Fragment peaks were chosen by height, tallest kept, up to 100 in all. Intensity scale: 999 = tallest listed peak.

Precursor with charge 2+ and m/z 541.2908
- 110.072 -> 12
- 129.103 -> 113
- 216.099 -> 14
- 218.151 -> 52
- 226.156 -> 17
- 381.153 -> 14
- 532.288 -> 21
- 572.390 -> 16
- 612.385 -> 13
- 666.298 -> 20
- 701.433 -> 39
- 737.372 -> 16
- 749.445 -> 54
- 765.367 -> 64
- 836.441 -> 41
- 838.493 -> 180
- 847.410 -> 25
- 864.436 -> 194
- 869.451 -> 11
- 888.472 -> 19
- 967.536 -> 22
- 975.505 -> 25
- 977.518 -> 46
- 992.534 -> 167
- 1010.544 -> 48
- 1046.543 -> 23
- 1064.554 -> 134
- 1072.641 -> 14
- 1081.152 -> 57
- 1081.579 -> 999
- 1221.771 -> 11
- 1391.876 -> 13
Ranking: {"NEHERVVKA": 0.99}
Molecular formula: C45H76N16O15; Matched intensity: 77%; Backbone bonds with an ion: 8 of 8; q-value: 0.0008; Organism: Homo sapiens; Observed mass: 1080.567 Da
Assigned peaks:
ion	m/z
imm H	110.072
a2	216.099
y2	218.151
b3	381.153
precursor-H2O^2	532.288
y5	572.390
b5	666.298
y6	701.433
a6	737.372
b6	765.367
a7	836.441
y7	838.493
b7-NH3	847.410
b7	864.436
y8	967.536
b8-NH3	975.505
b8	992.534
precursor	1081.579

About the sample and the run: Biological source: Homo sapiens. Immunopeptidomics of HLA class I peptides from HCT116 colon cancer cells treated with the PRMT5 inhibitor T1-44 or DMSO vehicle. The aim is to find retained-intron-derived peptides presented on MHC class I after PRMT5 inhibition. HLA class I complexes immunoprecipitated with W6/32 antibody, eluted with acetic acid, peptides separated on ProSwift RP-1S into two pooled fractions (even/odd), label-free, Orbitrap Fusion Lumos. Recorded for this sample: strain: HCT116; material: colon cancer cells. The spectra come from peptides that were not subjected to protease digestion. Mass spectrometer: Orbitrap Fusion Lumos.